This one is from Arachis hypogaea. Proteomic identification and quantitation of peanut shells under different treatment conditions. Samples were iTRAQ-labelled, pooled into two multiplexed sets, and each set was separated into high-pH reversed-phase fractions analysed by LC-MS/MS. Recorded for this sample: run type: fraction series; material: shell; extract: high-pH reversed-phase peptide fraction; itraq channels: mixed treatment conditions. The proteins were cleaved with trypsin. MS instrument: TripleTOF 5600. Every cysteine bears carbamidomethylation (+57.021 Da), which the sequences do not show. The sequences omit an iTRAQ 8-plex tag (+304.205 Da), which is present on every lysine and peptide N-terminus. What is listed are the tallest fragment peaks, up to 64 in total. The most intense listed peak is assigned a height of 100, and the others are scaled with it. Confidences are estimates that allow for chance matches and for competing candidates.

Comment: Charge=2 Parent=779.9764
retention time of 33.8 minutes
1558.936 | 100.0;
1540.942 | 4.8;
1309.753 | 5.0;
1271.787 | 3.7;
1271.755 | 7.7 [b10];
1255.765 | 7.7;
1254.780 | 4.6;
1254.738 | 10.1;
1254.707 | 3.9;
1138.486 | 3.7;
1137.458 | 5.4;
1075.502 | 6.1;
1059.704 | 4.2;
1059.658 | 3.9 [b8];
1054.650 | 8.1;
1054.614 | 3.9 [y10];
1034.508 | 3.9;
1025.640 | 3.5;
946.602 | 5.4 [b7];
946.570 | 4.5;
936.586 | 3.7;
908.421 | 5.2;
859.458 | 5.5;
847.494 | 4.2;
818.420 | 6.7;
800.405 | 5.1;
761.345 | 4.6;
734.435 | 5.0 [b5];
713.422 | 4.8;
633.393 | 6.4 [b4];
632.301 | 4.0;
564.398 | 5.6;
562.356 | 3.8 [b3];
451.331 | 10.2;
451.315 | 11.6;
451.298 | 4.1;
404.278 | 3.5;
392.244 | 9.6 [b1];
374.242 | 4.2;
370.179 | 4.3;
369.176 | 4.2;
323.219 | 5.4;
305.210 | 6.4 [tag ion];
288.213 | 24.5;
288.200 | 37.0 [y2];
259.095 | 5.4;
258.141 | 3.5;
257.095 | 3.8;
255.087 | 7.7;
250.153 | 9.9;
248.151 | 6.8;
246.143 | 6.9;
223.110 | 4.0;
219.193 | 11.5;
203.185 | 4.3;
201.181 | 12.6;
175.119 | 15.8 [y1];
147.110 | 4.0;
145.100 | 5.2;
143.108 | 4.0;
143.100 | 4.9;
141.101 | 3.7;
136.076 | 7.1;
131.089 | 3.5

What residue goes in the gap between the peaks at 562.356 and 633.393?
Observed difference: 71.037. Matching residue: alanine (A). Residue mass: 71.037.

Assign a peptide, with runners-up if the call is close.
SLGATLVIPDIR
How sure: 0.99
Close rivals: -

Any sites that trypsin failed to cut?
No missed sites.

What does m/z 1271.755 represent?
It is b10 at m/z 1271.755: the first 10 residues (SLGATLVIPD), charge 1+.